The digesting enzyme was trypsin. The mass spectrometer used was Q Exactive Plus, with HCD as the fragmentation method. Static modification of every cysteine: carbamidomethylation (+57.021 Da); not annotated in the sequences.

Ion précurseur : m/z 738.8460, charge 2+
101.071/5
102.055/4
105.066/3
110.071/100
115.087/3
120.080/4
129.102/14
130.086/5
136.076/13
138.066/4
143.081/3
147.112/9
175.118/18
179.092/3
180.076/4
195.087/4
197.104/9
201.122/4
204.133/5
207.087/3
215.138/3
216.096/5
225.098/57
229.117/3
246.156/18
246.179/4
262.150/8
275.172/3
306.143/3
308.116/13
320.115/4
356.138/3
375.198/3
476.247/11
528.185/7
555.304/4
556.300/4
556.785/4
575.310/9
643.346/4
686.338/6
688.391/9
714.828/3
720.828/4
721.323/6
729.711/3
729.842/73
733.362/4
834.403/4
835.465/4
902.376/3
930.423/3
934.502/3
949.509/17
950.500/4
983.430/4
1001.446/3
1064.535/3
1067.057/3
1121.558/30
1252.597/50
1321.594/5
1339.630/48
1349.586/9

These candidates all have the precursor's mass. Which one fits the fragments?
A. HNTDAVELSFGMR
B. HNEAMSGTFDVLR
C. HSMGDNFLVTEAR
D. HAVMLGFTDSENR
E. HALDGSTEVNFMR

Option C.

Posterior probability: 99%
Identified fragments: y1+ = 175.118 | y2+ = 246.156 | y3+ = 375.198 | y4+ = 476.247 | y5+ = 575.310 | y6+ = 688.391 | y7+ = 835.465 | y8+ = 949.509 | y9+ = 1064.535 | y10+ = 1121.558 | y11+ = 1252.597 | y12+ = 1339.630 | b2+ = 225.098 | b3+ = 356.138 | b5+ = 528.185 | b8+ = 902.376 | b9+ = 1001.446 | b2-H2O+ = 207.087 | b9-H2O+ = 983.430 | a2+ = 197.104 | precursor-H2O++ = 729.842 | internal VT = 201.122 | E immonium = 102.055 | H immonium = 110.071 | F immonium = 120.080